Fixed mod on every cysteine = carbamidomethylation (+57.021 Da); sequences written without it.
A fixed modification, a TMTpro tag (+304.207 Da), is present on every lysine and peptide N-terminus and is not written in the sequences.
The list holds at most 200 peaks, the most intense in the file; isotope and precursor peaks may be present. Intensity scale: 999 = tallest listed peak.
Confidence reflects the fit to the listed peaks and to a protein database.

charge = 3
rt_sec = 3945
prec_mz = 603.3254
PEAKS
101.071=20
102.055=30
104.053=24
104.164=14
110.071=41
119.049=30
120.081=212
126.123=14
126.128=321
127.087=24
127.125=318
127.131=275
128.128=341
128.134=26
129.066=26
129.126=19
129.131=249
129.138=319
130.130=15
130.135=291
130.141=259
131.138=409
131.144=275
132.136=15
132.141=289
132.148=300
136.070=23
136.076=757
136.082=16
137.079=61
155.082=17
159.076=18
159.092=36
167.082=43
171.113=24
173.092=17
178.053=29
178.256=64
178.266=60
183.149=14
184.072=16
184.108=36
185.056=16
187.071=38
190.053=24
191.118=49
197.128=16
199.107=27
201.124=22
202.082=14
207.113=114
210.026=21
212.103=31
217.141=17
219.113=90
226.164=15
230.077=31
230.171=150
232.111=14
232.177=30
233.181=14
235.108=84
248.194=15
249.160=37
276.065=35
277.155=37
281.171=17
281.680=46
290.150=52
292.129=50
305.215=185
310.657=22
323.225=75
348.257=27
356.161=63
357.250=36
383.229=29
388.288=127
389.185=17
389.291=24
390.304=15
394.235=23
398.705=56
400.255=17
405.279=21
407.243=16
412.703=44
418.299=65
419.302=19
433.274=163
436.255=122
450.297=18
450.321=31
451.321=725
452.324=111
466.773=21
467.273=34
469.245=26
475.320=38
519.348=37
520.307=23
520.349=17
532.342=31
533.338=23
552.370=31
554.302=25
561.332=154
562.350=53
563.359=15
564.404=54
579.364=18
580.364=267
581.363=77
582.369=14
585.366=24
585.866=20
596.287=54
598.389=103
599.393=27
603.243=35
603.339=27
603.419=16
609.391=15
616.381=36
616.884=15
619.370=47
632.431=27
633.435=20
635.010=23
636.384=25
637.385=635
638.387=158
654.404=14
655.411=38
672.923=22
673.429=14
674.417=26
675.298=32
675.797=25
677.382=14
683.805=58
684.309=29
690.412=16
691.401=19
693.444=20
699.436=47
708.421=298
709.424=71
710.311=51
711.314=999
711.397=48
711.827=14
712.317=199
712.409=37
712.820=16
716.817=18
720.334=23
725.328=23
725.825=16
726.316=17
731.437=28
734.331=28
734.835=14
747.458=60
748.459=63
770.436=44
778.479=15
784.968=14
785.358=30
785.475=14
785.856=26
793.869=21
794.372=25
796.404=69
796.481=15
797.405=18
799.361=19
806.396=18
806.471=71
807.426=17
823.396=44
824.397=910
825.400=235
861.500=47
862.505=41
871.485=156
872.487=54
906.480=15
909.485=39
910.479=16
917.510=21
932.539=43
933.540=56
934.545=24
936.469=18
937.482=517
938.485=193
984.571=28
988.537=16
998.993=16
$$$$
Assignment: MCDIIYAGEK
Probability correct: 0.99
Monoisotopic mass: 1806.9505 Da
Bond coverage: 9 of 9
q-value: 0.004
Taxon: Mus musculus
Specificity: one end was not made by the enzyme
Matched peaks: b3 711.314; b4 824.397; immonium Y 136.076; y1 451.321; y3 637.385; b5 937.482; tag reporter 131.138; tag reporter 128.128; tag reporter 126.128; tag reporter 129.138; tag reporter 127.125; tag reporter 132.148; y4 708.421; tag reporter 130.135; tag reporter 132.141; tag reporter 131.144; tag reporter 127.131; y2 580.364; tag reporter 130.141; tag reporter 129.131; b4 M+1 825.400; b3 M+1 712.317; b5 M+1 938.485; cleaved tag 305.215; y3 M+1 638.387; y5 871.485; b1 436.255; int. YA-CO 207.113; y1 M+1 452.324; int. YA 235.108; y2 M+1 581.363; y4 M+1 709.424; a4 796.404; immonium Y M+1 137.079; b2 596.287; y5 M+1 872.487; y2-H2O 562.350; int. YAG 292.129; y3-H2O 619.370; y2-H2O^2 281.680; a5 909.485; int. GE 187.071; int. IY-CO 249.160; int. IY 277.155; int. CD 276.065; immonium E 102.055; y6 984.571; tag reporter 128.134; int. AG 129.066; immonium M 104.053; int. AG-CO 101.071; y4-NH3 691.401; tag reporter 129.126; int. GE-CO 159.076; a4 M+1 797.405; y4-H2O 690.412; tag reporter 132.136; tag reporter 130.130; y1^2 226.164; y2 M+2 582.369; tag reporter 126.123

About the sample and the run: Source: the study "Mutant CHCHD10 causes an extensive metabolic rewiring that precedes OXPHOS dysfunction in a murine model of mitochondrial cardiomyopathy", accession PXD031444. Taxon: Mus musculus. Sample conditions: material: heart. The digest was prepared with trypsin. Instrument: Orbitrap Fusion Lumos; fragmentation: HCD.